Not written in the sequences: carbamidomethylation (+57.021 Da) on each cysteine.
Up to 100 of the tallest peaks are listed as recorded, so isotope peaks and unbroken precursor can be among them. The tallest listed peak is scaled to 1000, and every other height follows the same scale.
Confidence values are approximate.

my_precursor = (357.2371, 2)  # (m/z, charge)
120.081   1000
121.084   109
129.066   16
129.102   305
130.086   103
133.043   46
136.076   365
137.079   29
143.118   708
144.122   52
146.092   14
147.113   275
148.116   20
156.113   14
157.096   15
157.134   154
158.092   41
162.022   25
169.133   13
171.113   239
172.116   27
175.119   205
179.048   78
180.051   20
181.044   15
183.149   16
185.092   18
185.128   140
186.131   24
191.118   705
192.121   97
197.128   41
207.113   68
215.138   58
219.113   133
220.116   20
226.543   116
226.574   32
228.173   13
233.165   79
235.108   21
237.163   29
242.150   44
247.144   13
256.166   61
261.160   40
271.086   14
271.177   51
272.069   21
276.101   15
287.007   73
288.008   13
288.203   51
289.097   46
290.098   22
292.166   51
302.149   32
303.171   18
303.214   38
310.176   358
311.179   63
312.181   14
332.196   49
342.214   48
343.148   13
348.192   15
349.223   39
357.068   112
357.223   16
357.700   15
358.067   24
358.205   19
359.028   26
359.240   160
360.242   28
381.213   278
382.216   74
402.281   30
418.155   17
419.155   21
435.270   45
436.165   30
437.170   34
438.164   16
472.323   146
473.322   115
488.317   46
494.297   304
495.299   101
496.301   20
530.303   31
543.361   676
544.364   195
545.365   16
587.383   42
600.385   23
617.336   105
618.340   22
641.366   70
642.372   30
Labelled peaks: 175.119 y1, 288.203 y2, 359.240 y3, 472.323 y4, 543.361 y5, 171.113 b2, 242.150 b3, 158.092 y1-NH3, 271.177 y2-NH3, 342.214 y3-NH3, 143.118 a2, 256.166 int(AIA), 144.122 a2 M+1, 172.116 b2 M+1, 360.242 y3 M+1, 544.364 y5 M+1, 545.365 y5 M+2
First choice: AVAIAIR
Match confidence: 0.98
Other candidates: none in contention
PTMs: none | Share of listed intensity explained: 29% | Protein: ATP-dependent protease ATPase subunit HslU (hslU, H9UA01) | Protein positions: 35-41 | Protein's organism: Fervidobacterium pennivorans | Order not shown by the fragments: A1-V2

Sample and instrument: The sample was prepared from Fervidobacterium pennivorans DSM 9078. The sample: strain: DSM 9078; genome: CP003260. Digestion: trypsin. The measurements were made on Orbitrap Exploris 480.